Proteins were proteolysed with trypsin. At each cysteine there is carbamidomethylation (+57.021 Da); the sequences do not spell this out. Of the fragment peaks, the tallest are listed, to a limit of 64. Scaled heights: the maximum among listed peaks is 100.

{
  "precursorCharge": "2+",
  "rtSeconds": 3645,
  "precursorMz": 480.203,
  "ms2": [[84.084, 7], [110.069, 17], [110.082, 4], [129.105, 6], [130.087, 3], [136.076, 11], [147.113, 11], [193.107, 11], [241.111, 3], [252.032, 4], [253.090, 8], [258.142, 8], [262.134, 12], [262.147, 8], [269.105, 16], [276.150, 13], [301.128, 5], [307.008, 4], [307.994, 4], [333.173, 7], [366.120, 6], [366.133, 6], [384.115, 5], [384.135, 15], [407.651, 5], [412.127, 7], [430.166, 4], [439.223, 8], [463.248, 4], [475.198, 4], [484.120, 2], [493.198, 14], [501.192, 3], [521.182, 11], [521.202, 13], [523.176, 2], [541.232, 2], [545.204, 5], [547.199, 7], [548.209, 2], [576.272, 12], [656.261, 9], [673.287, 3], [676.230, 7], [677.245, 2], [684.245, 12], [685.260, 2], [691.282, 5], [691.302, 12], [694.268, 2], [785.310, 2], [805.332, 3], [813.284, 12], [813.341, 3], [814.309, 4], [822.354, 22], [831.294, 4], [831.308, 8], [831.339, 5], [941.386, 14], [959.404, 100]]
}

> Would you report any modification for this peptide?
None to report.

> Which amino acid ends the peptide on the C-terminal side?
Lysine (K)

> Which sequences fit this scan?
HMDHYEK (prob. 0.99)

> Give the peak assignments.
147.113 [y1], 276.150 [y2], 439.223 [y3], 576.272 [y4], 691.302 [y5], 822.354 [y6], 269.105 [b2], 384.135 [b3], 521.202 [b4], 684.245 [b5], 813.284 [b6], 130.087 [y1-NH3], 258.142 [y2-H2O], 673.287 [y5-H2O], 805.332 [y6-NH3], 366.120 [b3-H2O], 241.111 [a2], 493.198 [a4], 656.261 [a5], 959.404 [p], 547.199 [int. MDHY], 110.069 [immonium H], 136.076 [immonium Y]

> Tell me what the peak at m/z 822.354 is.
For m/z 822.354, the assignment is y6: the last 6 residues (MDHYEK), charge 1+.